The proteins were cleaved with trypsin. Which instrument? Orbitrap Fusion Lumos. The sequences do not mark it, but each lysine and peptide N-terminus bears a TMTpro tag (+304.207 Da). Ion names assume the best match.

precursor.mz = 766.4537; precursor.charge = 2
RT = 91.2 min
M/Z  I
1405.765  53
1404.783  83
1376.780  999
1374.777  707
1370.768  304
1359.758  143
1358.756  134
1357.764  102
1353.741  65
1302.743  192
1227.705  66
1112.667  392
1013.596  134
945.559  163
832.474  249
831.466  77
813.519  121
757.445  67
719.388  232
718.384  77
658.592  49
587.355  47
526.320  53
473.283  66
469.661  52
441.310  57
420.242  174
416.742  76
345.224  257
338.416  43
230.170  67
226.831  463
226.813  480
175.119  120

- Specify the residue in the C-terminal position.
  Arginine, symbol R.

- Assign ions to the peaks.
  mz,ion
1112.667,y_10
345.224,y_3
832.474,b_5
719.388,b_4
420.242,b_1
945.559,b_6
1013.596,y_9
813.519,y_7
175.119,y_1
757.445,precursor-H2O++
587.355,y_5

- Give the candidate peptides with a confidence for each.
  DVAEILLEGLR
Match confidence: secure

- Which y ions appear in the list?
  y1, y3, y5, y7, y9 and y10.

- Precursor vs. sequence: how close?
  The calculated m/z equals 766.4544; accordingly, the error equals -0.9 ppm.

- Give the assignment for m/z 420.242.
  The ion b_1 gives the peak at m/z 420.242; it corresponds to the first residue (D), charge 1+.

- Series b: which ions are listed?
  b1, b4, b5 and b6.